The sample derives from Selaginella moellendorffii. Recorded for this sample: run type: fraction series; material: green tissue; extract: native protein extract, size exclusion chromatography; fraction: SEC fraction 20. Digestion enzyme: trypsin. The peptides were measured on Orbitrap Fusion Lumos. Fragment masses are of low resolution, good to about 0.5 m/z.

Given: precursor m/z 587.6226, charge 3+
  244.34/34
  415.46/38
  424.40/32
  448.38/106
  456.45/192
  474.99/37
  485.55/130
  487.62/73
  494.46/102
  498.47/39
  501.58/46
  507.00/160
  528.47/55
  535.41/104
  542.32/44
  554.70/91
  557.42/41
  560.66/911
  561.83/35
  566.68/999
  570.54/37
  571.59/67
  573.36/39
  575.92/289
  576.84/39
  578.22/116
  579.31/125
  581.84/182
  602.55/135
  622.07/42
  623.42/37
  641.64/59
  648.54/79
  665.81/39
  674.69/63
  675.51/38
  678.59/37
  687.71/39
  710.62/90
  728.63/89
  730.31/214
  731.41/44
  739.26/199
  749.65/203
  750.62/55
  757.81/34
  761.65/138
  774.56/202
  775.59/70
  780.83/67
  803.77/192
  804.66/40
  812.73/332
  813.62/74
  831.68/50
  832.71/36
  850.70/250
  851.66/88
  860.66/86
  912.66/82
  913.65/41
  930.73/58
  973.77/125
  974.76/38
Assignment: HM[Oxidation]EGFGVHTFTLVNR
Confidence: very strong
PTMs: oxidation on M2; Precursor mass error: -0.3 ppm; Share of listed intensity explained: 35%; Bond coverage: 9 of 14; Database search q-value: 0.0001; Neutral mass: 1759.846 Da
Peak labels: y14++ (812.73), y7 (850.70), y6 (749.65), b7 (774.56), y13++ (739.26), b8++ (456.45), y14-H2O++ (803.77), parent-H2O+++ (581.84), b9++ (507.00), y5 (602.55), y8-H2O++ (485.55), y8++ (494.46), y7 isotope (851.66), b7 isotope (775.59), y12++ (674.69), y6 isotope (750.62), y4 (501.58), b12++ (687.71)